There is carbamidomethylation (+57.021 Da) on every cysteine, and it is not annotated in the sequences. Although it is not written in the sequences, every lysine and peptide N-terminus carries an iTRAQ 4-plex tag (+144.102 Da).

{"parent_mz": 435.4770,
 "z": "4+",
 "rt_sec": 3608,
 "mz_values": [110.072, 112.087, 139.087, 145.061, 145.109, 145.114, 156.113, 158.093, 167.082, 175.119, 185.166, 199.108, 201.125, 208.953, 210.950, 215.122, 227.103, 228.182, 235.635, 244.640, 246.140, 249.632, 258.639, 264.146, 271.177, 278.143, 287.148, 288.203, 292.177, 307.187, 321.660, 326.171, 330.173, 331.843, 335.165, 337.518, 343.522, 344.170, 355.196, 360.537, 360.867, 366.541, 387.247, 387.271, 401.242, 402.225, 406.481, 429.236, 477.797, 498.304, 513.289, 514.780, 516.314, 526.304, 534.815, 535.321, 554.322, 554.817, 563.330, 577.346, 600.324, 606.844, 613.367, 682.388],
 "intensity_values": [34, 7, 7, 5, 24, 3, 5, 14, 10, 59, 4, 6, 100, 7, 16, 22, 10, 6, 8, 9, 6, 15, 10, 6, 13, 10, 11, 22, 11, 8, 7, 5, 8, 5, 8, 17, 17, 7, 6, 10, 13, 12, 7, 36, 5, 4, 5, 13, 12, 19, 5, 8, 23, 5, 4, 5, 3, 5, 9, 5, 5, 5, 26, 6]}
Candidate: FHSGNKS(ph)PEVLR
Estimated confidence: almost certain
Mods: phosphorylation on S7
Molecular formula: C68[13C]6H120N21[15N]2O23P
Theoretical neutral mass: 1737.8807 Da
Mass error: -1.0 ppm
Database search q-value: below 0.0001
From protein: Chloride channel CLIC-like protein 1 (Clcc1, Q99LI2)
Organism: Mus musculus
Annotation:
ion	m/z
y1	175.119
y3	387.271
H immonium	110.072
y5	613.367
whole tag	145.109
y4	516.314
b2^2	215.122
y2	288.203
y4-18	498.304
b3-18^2	249.632
y1-17	158.093
b2	429.236
y2-17	271.177
y7-98^2	477.797
b4^2	287.148
b1	292.177
PE internal	227.103
b3^2	258.639
b4-18^2	278.143
y9-98^2	563.330
b5-18^2	335.165
b7-98^2	514.780
y5^2	307.187
R-17 immonium	112.087
NK internal	387.247
b5^2	344.170
y6-98	682.388
PE-28 internal	199.108
SG internal	145.061
a2	401.242
y8-98^2 isotope	535.321
y10-98^2	606.844
PEV internal	326.171
y8-98^2	534.815

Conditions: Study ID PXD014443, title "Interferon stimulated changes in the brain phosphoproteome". The sample was taken from Mus musculus. The sample: material: primary astrocytes; extract: singly phosphorylated peptides; fraction: 2. The protease here was trypsin. The instrument was Q Exactive.